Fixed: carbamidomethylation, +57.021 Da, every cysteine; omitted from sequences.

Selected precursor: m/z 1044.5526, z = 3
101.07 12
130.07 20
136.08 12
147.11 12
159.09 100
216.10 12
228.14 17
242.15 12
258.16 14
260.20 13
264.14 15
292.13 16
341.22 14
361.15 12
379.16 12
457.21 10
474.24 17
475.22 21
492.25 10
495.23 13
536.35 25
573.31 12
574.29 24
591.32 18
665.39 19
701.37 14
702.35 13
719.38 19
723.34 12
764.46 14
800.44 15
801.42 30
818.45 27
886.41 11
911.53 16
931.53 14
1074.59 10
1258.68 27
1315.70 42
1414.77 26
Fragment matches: 147.11: y1, 260.20: y2, 536.35: y4, 665.39: y5, 764.46: y6, 911.53: y7, 1074.59: y8, 1258.68: y10, 1315.70: y11, 1414.77: y12, 292.13: b2, 379.16: b3, 492.25: b4, 591.32: b5, 719.38: b6, 818.45: b7, 931.53: b8, 361.15: b3-18, 474.24: b4-18, 475.22: b4-17, 573.31: b5-18, 574.29: b5-17, 701.37: b6-18, 702.35: b6-17, 800.44: b7-18, 801.42: b7-17, 101.07: a1, 264.14: a2, 216.10: int SQ, 228.14: int VQ, 242.15: int IQ, 341.22: int LVQ, 495.23: int PSYF, 723.34: int PSYFVE, 136.08: Y immonium, 159.09: W immonium
Suggested sequence: QYSLVQVIQASSQWVVGPSYFVEYLIK, high, 99%
Modified residues: none; Formula: C149H223N33O41; Theoretical neutral mass: 3130.6379 Da; Error: -0.6 ppm; Explained intensity: 93%; Cleavages seen: 17 of 26; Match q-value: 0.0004; Species: Zalophus californianus; Precursor neutral mass: 3130.636 Da

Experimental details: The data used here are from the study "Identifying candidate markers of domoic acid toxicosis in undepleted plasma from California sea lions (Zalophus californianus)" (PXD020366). The biological source of the sample is Zalophus californianus. Plasma diluted, reduced (DTT), alkylated (chloroacetamide), LysC/trypsin digested, C18 spin-column cleanup; nanoLC C18 65 min gradient on Orbitrap Fusion Lumos, positive mode, data-dependent HCD, high-resolution MS1 and MS2, label-free MS1 quantification. The digesting enzyme was trypsin. Mass spectrometer: Orbitrap Fusion Lumos.